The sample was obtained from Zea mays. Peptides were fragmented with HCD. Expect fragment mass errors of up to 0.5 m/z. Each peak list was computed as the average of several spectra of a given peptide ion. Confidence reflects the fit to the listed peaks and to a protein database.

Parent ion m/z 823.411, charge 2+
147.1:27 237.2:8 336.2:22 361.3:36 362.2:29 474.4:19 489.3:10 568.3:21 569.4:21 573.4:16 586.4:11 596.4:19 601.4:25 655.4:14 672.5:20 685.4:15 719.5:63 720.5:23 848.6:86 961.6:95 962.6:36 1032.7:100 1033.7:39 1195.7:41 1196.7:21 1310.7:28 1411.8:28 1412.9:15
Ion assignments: 1032.7 (y9), 961.6 (y8), 848.6 (y7), 719.5 (y6), 1195.7 (y10), 1033.7 (y9 isotope), 361.3 (y3), 962.6 (y8 isotope), 1411.8 (y12), 1310.7 (y11), 147.1 (y1), 720.5 (y6 isotope), 336.2 (b3), 1196.7 (y10 isotope), 474.4 (y4), 596.4 (b5-H2O), 1412.9 (y12 isotope), 685.4 (b6), 586.4 (a5)
Rank 1: AYTDYALEMNLITK
Probability: 99%
PTMs: none; Elemental formula: C74H116N16O24S; Share of listed intensity explained: 82%; Backbone bonds with an ion: 10 of 13